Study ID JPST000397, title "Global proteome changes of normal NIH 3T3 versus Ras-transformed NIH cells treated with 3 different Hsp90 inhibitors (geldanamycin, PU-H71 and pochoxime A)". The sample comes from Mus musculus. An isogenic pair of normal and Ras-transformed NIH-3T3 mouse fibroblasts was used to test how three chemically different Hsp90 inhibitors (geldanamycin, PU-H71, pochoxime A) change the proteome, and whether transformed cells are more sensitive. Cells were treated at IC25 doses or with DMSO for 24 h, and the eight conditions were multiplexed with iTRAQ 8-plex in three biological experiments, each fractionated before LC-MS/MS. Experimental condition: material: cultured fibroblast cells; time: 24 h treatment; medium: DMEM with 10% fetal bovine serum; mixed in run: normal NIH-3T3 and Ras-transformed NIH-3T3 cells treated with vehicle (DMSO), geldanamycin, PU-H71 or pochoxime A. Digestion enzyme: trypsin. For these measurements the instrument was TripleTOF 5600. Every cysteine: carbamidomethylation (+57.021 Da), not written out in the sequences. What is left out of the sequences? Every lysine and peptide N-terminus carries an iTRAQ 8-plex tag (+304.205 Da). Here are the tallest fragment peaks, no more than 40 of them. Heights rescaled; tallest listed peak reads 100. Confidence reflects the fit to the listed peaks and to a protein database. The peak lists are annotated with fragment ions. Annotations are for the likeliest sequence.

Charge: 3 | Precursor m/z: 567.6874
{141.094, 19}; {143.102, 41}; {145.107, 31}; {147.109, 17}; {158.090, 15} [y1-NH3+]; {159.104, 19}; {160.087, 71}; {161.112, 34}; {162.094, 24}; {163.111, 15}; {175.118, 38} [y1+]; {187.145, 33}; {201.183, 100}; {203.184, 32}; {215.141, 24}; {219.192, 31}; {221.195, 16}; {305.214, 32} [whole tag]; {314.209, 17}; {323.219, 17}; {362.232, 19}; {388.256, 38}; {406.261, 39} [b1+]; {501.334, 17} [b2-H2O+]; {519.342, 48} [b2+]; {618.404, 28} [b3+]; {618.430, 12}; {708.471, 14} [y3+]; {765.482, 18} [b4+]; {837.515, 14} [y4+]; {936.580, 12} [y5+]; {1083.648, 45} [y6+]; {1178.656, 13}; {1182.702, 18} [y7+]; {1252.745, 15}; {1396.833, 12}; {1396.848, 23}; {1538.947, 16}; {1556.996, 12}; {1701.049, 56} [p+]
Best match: TIVFVETKR (near certain)
PTMs: only the fixed ones
Molecular formula: C64[13C]14H133N19[15N]2O20
Theoretical neutral mass: 1700.0446 Da
Intensity explained: 36%
Backbone bonds with an ion: 7 of 8
Protein match: Probable ATP-dependent RNA helicase DDX5 (Ddx5, Q61656)
Protein's organism: Mus musculus